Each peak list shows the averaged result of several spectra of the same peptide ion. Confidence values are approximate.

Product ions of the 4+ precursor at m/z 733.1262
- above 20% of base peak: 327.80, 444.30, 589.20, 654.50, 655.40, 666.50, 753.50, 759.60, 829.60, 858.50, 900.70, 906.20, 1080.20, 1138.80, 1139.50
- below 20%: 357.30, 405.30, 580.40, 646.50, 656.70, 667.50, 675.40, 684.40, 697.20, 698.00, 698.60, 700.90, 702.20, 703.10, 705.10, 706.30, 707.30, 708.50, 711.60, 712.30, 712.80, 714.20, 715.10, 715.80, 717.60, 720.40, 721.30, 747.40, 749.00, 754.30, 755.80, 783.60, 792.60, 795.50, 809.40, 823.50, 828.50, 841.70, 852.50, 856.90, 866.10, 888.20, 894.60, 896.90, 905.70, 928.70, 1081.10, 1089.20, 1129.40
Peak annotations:
mz,ion
654.50,y6
1138.80,b21++
753.50,y7
858.50,b24+++
1080.20,b20-H2O++
759.60,b21+++
327.80,y6++
655.40,y6 isotope
444.30,y4
666.50,b13-H2O++
675.40,b13++
1089.20,b20++
405.30,b7++
749.00,b14++
357.30,y3
792.60,b15++
708.50,y13-H2O++
717.60,y13++
783.60,b15-H2O++
809.40,b7
866.10,b16++
823.50,y8-NH3
856.90,b16-H2O++
Sequences that fit: {"HKSDVEIPATVTAFSFEDDSVPLSPLK": "confident"}
Modified residues: none; Elemental formula: C132H205N31O44; Monoisotopic mass: 2928.4757 Da; Bonds covered: 9 of 26; Protein match: Gamma-adducin (Add3, Q62847); Location: 400-426

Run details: Species sampled: Rattus norvegicus. Fragmentation mode: CID. Fragment tolerance: 0.5 m/z.